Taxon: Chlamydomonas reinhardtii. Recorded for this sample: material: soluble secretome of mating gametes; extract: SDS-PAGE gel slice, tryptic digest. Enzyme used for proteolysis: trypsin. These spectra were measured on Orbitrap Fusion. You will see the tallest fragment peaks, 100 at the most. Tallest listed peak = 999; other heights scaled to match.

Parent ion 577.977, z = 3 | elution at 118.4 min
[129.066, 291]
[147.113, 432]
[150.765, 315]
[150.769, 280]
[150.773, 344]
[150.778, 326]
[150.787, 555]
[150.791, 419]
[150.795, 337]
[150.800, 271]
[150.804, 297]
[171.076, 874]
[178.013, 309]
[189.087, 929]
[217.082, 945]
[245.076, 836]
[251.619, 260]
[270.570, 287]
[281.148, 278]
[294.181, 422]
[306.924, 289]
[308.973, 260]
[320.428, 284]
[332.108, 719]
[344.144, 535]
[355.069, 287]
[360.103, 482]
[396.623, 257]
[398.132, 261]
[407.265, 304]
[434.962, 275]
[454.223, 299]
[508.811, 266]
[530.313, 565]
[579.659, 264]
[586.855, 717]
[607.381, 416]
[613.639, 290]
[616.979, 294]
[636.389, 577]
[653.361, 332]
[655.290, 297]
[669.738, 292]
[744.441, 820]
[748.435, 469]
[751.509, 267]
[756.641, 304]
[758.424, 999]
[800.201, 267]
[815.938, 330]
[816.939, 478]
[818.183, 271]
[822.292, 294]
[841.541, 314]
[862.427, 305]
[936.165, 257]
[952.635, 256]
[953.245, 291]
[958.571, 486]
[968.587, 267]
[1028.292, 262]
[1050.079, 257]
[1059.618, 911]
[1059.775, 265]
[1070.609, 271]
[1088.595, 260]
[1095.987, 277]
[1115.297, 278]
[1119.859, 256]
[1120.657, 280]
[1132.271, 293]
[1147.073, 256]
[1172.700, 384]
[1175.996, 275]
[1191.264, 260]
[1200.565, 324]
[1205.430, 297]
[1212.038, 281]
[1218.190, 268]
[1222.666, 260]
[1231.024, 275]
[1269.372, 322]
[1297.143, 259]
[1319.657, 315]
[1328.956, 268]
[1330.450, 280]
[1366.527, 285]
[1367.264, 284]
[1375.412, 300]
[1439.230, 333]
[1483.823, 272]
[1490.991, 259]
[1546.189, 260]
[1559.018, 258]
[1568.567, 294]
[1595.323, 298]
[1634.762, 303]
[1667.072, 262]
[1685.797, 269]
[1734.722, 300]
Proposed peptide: TDDEVLTTLHSLLFK - confident
Mods: none | Chemical formula: C78H126N18O26 | Share of listed intensity explained: 31% | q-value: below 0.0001 | Measured neutral mass: 1730.909 Da | Residues whose order the peaks leave open: T8-L9, S11-L12
Marked peaks:
147.113  y1
294.181  y2
407.265  y3
607.381  y5
744.441  y6
958.571  y8
1059.618  y9
530.313  y9²⁺
1172.700  y10
586.855  y10²⁺
636.389  y11²⁺
758.424  y13²⁺
815.938  y14²⁺
217.082  b2
332.108  b3
655.290  b6-H2O
189.087  a2
344.144  DEV internal
360.103  DDE internal